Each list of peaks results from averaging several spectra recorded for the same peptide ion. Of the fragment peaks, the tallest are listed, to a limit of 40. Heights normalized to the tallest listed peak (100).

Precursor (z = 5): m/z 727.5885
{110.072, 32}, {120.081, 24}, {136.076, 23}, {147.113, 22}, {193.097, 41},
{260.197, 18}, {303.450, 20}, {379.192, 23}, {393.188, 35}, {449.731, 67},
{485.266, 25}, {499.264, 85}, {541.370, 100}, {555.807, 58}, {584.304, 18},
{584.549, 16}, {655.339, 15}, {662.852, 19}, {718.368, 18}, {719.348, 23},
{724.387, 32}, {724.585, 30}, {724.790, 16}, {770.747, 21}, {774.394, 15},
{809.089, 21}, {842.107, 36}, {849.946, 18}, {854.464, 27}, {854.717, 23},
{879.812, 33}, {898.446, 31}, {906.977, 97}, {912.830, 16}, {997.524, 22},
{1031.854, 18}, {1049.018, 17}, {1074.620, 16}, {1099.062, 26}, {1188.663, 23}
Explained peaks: y1 +K (147.113) | y2 +I (260.197) | y5 +PAL (541.370) | y10 (1074.620) | y11 +N (1188.663) | y17(2+) (906.977) | y22(3+) (770.747) | y23(3+) +D (809.089) | y24(3+) +V (842.107) | y25(3+) +L (879.812) | y26(3+) +V (912.830) | b7(2+) (393.188) | b8 +L (898.446) | b8(2+) (449.731) | b9 +V (997.524) | b9(2+) (499.264) | b10(2+) +L (555.807) | b12(2+) +VD (662.852) | b29(3+) (1031.854) | a2 (193.097) | imm. H (110.072) | imm. F (120.081) | imm. Y (136.076)
Proposed sequence: GYDHRGVLVLVDGVRQGTDTGHLNGTFLDPALIK
ID confidence: high
Chemical formula: C161H257N47O49
Matched intensity: 70%

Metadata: Taxonomy: Escherichia coli. MS/MS fragmentation: HCD.